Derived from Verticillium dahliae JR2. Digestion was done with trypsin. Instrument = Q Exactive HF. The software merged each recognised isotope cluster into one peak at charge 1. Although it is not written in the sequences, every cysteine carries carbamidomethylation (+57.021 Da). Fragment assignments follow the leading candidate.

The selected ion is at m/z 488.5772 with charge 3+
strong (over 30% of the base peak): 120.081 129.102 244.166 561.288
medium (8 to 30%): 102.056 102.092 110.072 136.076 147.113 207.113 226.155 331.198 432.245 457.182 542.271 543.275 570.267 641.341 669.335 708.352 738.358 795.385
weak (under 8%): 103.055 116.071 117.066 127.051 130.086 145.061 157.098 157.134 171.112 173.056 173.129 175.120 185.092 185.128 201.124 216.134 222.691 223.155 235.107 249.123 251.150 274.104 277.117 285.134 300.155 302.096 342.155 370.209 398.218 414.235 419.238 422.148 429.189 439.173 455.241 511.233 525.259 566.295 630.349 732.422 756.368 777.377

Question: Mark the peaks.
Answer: 147.113 y1 +K, 244.166 y2 +P, 331.198 y3 +S, 432.245 y4 +T, 561.288 y5 +E, 708.352 y6 +F, 795.385 y7 +S, 173.056 b2 +DG, 457.182 b4 +FH, 570.267 b5 +L, 669.335 b6 +V, 756.368 b7 +S, 129.102 y1-H2O, 130.086 y1-NH3, 226.155 y2-H2O, 157.098 y3-H2O²⁺, 414.235 y4-H2O, 543.275 y5-H2O, 777.377 y7-H2O, 439.173 b4-H2O, 738.358 b7-H2O, 145.061 a2, 429.189 a4, 542.271 a5, 641.341 a6, 185.092 internal SP, 207.113 internal SF-CO, 223.155 internal HL-CO, 235.107 internal SF, 249.123 internal FE-CO, 251.150 internal HL, 277.117 internal FE, 285.134 internal FH, 342.155 internal GFH, 398.218 internal FHL, 455.241 internal GFHL, 102.056 imm. E, 110.072 imm. H, 120.081 imm. F

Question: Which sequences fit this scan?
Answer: DGFHLVSFETSPK - near certain, 99%

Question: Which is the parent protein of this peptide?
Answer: Aminopeptidase (BJF96_g538, A0AA44WRC2), residues 193 to 205; it is shared, with other genes numbering 1.

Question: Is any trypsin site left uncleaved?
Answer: No.